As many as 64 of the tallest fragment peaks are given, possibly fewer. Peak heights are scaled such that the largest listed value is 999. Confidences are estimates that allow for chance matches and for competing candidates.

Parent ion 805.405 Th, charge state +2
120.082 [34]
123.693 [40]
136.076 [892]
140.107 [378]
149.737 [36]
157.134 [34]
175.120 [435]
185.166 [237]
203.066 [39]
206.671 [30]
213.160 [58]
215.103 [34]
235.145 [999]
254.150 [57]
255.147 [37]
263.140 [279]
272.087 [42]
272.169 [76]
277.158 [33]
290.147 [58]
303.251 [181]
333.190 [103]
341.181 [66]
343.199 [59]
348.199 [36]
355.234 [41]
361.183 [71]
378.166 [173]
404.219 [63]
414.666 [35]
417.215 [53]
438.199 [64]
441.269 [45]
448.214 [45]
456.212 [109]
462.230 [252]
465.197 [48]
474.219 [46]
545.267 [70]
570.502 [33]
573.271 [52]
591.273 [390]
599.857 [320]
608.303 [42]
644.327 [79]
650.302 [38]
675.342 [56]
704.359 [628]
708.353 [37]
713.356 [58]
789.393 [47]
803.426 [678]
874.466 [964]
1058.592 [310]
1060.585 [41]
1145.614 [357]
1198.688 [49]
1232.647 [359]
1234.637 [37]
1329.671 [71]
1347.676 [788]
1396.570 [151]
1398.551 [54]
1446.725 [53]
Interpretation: YVDSSK[Propionyl]AVIETADR, high
Chemical formula: C69H112N18O26
Monoisotopic mass: 1608.7995 Da
Share of listed intensity explained: 75%
Bond coverage: 12 of 13
Protein match: Peptidyl-prolyl cis-trans isomerase D (PPID, Q08752)
Position in protein: 252-265
Ions assigned: 136.076 imm(Y), 175.120 y1, 185.166 internal VI-CO, 203.066 internal DS, 213.160 internal VI, 215.103 internal VD, 235.145 a2, 263.140 b2, 290.147 y2, 343.199 internal SK[Propionyl]A, 355.234 internal K[Propionyl]AV, 361.183 y3, 378.166 b3, 462.230 y4, 465.197 b4, 474.219 internal DSSK[Propionyl], 573.271 y5-H2O, 591.273 y5, 704.359 y6, 803.426 y7, 874.466 y8, 1058.592 y9, 1145.614 y10, 1232.647 y11, 1329.671 y12-H2O, 1347.676 y12

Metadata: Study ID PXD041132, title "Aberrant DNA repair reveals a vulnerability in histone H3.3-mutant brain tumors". Sample: Homo sapiens. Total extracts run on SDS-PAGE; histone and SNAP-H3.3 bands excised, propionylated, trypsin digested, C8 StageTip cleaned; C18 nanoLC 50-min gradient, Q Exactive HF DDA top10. Sample details: strain: U2OS; material: cells (histone gel bands from total extract). Proteolysis: trypsin. Fragmentation was carried out by HCD, with Q Exactive HF as the instrument.